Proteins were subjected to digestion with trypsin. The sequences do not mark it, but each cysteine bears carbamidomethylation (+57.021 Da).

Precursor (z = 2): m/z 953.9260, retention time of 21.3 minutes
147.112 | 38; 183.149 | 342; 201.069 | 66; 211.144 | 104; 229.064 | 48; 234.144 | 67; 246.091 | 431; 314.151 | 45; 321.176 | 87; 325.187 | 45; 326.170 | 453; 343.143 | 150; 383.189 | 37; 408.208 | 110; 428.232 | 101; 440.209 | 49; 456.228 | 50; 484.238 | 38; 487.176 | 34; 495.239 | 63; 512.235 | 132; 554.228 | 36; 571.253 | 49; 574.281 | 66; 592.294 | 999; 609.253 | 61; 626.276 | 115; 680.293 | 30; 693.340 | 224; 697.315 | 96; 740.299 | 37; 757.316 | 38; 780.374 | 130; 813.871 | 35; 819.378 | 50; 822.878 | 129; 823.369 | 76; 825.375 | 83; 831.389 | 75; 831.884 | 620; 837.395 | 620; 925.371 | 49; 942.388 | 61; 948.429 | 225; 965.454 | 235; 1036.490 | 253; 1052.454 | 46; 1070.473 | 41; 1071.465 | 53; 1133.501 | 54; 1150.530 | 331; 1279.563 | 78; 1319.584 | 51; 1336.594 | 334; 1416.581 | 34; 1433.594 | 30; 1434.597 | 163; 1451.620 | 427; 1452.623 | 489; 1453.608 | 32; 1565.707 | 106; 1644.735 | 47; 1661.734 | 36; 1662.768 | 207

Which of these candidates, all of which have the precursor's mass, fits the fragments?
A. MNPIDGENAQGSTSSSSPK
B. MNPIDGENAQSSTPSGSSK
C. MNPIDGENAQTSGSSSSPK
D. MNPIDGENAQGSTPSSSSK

Option D.

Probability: 99%
Assigned peaks: y1 = 147.112, y2 = 234.144, y3 = 321.176, y4 = 408.208, y5 = 495.239, y6 = 592.294, y7 = 693.340, y8 = 780.374, y9 = 837.395, y10 = 965.454, y11 = 1036.490, y12 = 1150.530, y13 = 1279.563, y14 = 1336.594, y15 = 1451.620, y17^2 = 831.389, b2 = 246.091, b3 = 343.143, b4 = 456.228, b5 = 571.253, b7 = 757.316, b9 = 942.388, y6-H2O = 574.281, y9-H2O = 819.378, y10-NH3 = 948.429, y12-NH3 = 1133.501, y15-NH3 = 1434.597, y17-NH3 = 1644.735, b2-NH3 = 229.064, b5-NH3 = 554.228, b9-NH3 = 925.371, b10-H2O = 1052.454, a4 = 428.232, internal PI-CO = 183.149, internal PI = 211.144, internal NPI = 325.187, internal PID = 326.170, internal PIDG = 383.189, internal PIDGE = 512.235, internal PIDGEN = 626.276, y15 M+1 = 1452.623